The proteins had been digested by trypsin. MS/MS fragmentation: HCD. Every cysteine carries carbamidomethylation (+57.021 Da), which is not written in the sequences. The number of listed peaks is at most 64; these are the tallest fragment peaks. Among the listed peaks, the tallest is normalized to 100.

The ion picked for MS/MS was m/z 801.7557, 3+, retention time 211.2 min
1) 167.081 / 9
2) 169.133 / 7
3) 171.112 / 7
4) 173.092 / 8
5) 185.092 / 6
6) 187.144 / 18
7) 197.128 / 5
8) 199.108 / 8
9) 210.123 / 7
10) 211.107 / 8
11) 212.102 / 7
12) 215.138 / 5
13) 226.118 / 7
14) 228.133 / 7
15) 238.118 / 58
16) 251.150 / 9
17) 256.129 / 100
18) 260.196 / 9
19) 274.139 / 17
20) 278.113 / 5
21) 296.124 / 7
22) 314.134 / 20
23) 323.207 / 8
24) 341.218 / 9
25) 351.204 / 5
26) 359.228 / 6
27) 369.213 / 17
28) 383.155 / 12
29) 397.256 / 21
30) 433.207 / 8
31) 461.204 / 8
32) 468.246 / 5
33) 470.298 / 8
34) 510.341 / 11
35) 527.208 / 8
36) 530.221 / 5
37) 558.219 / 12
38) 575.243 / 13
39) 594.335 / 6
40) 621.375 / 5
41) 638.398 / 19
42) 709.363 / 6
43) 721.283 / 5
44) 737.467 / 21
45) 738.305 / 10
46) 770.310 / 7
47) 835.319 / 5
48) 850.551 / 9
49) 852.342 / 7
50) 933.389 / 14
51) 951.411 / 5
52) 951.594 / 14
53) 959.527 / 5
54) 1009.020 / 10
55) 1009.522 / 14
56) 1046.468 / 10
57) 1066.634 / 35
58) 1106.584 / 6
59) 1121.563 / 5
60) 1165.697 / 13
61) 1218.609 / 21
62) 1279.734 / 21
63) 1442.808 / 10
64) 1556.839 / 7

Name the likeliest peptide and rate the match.
ATTLPTDFNYNVDTLVQLHLK (very high, 99%)

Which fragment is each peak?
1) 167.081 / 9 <unknown>
2) 169.133 / 7 <unknown>
3) 171.112 / 7 <PT-CO internal>
4) 173.092 / 8 <b2>
5) 185.092 / 6 <unknown>
6) 187.144 / 18 <TL-CO internal>
7) 197.128 / 5 <TL-H2O internal>
8) 199.108 / 8 <PT internal>
9) 210.123 / 7 <unknown>
10) 211.107 / 8 <unknown>
11) 212.102 / 7 <unknown>
12) 215.138 / 5 <TL internal>
13) 226.118 / 7 <unknown>
14) 228.133 / 7 <VQ internal>
15) 238.118 / 58 <unknown>
16) 251.150 / 9 <LH internal>
17) 256.129 / 100 <b3-H2O>
18) 260.196 / 9 <y2>
19) 274.139 / 17 <b3>
20) 278.113 / 5 <NY internal>
21) 296.124 / 7 <PTD-H2O internal>
22) 314.134 / 20 <PTD internal>
23) 323.207 / 8 <unknown>
24) 341.218 / 9 <LVQ internal>
25) 351.204 / 5 <unknown>
26) 359.228 / 6 <unknown>
27) 369.213 / 17 <b4-H2O>
28) 383.155 / 12 <unknown>
29) 397.256 / 21 <y3>
30) 433.207 / 8 <unknown>
31) 461.204 / 8 <PTDF internal>
32) 468.246 / 5 <unknown>
33) 470.298 / 8 <unknown>
34) 510.341 / 11 <y4>
35) 527.208 / 8 <unknown>
36) 530.221 / 5 <unknown>
37) 558.219 / 12 <unknown>
38) 575.243 / 13 <PTDFN internal>
39) 594.335 / 6 <unknown>
40) 621.375 / 5 <y5-NH3>
41) 638.398 / 19 <y5>
42) 709.363 / 6 <unknown>
43) 721.283 / 5 <unknown>
44) 737.467 / 21 <y6>
45) 738.305 / 10 <PTDFNY internal>
46) 770.310 / 7 <unknown>
47) 835.319 / 5 <unknown>
48) 850.551 / 9 <y7>
49) 852.342 / 7 <unknown>
50) 933.389 / 14 <unknown>
51) 951.411 / 5 <unknown>
52) 951.594 / 14 <y8>
53) 959.527 / 5 <unknown>
54) 1009.020 / 10 <y17^2>
55) 1009.522 / 14 <y17^2 M+1>
56) 1046.468 / 10 <unknown>
57) 1066.634 / 35 <y9>
58) 1106.584 / 6 <unknown>
59) 1121.563 / 5 <unknown>
60) 1165.697 / 13 <y10>
61) 1218.609 / 21 <unknown>
62) 1279.734 / 21 <y11>
63) 1442.808 / 10 <y12>
64) 1556.839 / 7 <y13>

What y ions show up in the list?
y2, y3, y4, y5, y6, y7, y8, y9, y10, y11, y12, y13 and y17.

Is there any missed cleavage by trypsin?
Missed sites: 0.

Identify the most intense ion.
The signal at m/z 256.129 is annotated b3-H2O: the first 3 residues (ATT), charge 1+ after loss of water.

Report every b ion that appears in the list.
b2 and b3.